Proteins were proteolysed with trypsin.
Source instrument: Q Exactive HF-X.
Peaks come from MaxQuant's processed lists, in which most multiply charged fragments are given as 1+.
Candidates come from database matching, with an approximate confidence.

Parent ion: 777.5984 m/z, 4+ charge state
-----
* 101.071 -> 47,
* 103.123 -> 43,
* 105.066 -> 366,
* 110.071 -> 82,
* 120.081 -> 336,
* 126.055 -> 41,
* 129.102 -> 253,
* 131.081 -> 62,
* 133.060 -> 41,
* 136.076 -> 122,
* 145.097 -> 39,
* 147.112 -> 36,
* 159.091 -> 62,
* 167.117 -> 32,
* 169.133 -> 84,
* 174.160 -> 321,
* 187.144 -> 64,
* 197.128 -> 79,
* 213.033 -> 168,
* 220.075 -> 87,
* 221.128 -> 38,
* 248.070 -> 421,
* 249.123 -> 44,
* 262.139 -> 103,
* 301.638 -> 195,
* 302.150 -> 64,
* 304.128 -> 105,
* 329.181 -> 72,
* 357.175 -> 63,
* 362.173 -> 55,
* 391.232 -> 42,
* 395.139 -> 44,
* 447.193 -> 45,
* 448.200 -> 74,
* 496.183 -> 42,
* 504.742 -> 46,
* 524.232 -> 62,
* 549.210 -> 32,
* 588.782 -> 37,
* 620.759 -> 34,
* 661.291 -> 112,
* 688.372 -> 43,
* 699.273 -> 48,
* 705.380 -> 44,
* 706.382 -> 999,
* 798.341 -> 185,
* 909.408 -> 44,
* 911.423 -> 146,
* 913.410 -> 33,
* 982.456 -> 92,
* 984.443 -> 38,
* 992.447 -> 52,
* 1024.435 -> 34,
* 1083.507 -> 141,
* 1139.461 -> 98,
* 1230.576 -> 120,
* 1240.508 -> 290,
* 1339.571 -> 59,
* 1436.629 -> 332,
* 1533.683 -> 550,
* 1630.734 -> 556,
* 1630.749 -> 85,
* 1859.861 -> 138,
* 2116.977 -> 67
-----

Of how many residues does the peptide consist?
Its length is 27 residues.

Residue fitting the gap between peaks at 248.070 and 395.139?
Taking the difference yields 147.069, in agreement with phenylalanine (F), residue mass 147.068.

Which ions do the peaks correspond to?
147.112: y1 +K, 262.139: y2 +D, 524.232: y4 +FD, 661.291: y5 +H, 909.408: y7 +TF, 1024.435: y8 +D, 1139.461: y9 +D, 1240.508: y10 +T, 620.759: y10^2, 1339.571: y11 +V, 447.193: y11^3, 1436.629: y12 +P, 1533.683: y13 +P, 1630.734: y14 +P, 248.070: b2 +SC[Carbamidomethyl], 395.139: b3 +F, 496.183: b4 +T, 129.102: y1-18, 549.210: b5-18, 220.075: a2, 169.133: internal VP-28, 197.128: internal VP, 221.128: internal FT-28, 249.123: internal FT, 391.232: internal VPPP, 110.071: immonium H, 120.081: immonium F, 136.076: immonium Y

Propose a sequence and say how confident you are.
SC[Carbamidomethyl]FTALGPDEHYVPPPVTDDTFHFDDK
Certainty: 0.99

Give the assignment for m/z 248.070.
You are looking at b2 at m/z 248.070, which corresponds to the first 2 residues (SC), charge 1+.

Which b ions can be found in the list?
b2, b3 and b4.

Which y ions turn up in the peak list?
y1, y2, y4, y5, y7, y8, y9, y10, y11, y12, y13 and y14.